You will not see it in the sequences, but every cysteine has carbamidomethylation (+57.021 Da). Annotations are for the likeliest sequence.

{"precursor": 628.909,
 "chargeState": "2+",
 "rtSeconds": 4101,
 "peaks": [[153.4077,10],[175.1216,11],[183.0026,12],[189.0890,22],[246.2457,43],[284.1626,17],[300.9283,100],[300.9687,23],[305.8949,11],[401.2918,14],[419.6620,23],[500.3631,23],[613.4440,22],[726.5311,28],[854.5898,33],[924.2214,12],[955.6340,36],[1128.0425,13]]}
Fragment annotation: 175.1216 y1+; 401.2918 y3+; 500.3631 y4+; 613.4440 y5+; 726.5311 y6+; 854.5898 y7+; 955.6340 y8+; 189.0890 b2+; 284.1626 b3-H2O+
Best match: STLTQLLVLLR (confidence 99%)
Modified residues: none | Molecular formula: C57H105N15O16 | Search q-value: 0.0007 | Protein: Helicase-exonuclease AddAB subunit AddB (addB, A0AAW9K0A0) | Residues: 756-766 | Species: Carnobacterium maltaromaticum

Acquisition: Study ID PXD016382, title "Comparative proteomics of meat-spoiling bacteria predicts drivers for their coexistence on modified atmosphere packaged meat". The sample: material: bacterial cells; medium: meat simulation medium; time: exponential growth phase. Cleaved with trypsin. Setup: Q Exactive HF-X, HCD.